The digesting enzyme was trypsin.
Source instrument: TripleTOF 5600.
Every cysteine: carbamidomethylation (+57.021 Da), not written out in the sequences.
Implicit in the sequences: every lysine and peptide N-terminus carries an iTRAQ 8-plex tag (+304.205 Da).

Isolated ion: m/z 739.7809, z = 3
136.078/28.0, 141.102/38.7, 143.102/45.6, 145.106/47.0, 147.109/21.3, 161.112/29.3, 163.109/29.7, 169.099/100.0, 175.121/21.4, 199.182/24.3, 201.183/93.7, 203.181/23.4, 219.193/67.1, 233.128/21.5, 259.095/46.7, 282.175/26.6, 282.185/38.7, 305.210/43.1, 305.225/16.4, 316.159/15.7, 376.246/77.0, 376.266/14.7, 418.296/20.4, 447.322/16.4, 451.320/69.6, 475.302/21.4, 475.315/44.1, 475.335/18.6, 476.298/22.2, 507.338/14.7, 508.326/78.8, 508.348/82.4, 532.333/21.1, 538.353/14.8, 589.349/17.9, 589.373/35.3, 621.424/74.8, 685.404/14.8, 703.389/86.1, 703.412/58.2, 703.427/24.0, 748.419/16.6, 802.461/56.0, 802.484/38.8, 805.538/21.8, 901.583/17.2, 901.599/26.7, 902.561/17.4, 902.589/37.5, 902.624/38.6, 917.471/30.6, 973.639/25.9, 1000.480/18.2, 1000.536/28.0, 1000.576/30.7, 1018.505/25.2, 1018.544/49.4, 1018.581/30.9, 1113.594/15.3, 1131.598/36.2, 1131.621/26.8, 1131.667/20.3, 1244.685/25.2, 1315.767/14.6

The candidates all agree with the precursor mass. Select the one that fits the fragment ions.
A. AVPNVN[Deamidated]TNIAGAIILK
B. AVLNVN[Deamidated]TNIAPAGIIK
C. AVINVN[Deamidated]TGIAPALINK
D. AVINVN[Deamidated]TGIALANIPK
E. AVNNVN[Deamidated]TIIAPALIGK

The answer is E, AVNNVN[Deamidated]TIIAPALIGK.

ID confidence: 95%
Annotated peaks: 508.348 = y2; 376.246 = b1; 621.424 = y3; 451.320 = y1; 703.412 = b4; 802.461 = b5; 1018.544 = b7; 475.315 = b2; 305.210 = whole tag; 902.589 = y6; 1000.536 = b7-H2O; 1131.621 = b8; 973.639 = y7; 805.538 = y5; 447.322 = a2; 685.404 = b4-H2O; 1315.767 = b10